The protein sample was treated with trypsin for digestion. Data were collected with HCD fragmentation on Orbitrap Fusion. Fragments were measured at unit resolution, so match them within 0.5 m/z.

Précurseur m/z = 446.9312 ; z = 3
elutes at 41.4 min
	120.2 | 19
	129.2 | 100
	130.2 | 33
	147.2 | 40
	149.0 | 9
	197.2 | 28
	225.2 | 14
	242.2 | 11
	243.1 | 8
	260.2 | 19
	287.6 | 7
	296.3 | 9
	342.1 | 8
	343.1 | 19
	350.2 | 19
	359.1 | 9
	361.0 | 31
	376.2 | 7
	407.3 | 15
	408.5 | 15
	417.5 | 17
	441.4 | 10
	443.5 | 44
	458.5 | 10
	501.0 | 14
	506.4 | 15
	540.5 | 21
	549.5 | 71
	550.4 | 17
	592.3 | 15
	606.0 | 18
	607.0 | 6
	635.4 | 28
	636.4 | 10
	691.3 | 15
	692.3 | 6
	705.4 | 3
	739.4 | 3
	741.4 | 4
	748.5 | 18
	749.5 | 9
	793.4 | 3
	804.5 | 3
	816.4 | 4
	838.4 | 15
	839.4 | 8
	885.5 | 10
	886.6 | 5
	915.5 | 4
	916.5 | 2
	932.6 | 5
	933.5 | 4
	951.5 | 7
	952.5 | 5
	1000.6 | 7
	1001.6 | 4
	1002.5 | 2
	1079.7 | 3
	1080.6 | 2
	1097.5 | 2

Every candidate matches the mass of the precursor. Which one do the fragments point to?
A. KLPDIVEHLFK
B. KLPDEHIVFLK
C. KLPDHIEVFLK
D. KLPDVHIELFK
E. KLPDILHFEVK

C, namely KLPDHIEVFLK. Match counts for b and y ions: 11 for A, 18 for B, 20 for C, 11 for D and 9 for E.

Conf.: very strong, 99%
Assignments: 129.2 y1-H2O, 549.5 y9 2+, 443.5 y7 2+, 147.2 y1, 635.4 y5, 540.5 b9 2+ or y9-H2O 2+, 260.2 y2, 120.2 imm F, 606.0 y10 2+, 748.5 y6, 417.5 b7 2+, 506.4 y4, 407.3 y3, 225.2 b2-NH3, 501.0 y8 2+, 242.2 b2, 885.5 y7, 636.4 y5 isotope, 749.5 y6 isotope, 296.3 b5 2+, 1000.6 y8, 886.6 y7 isotope, 932.6 b8, 915.5 b8-NH3, 1001.6 y8 isotope, 816.4 b7-NH3, 1079.7 b9, 916.5 b8-NH3 isotope, 1080.6 b9 isotope, 1097.5 y9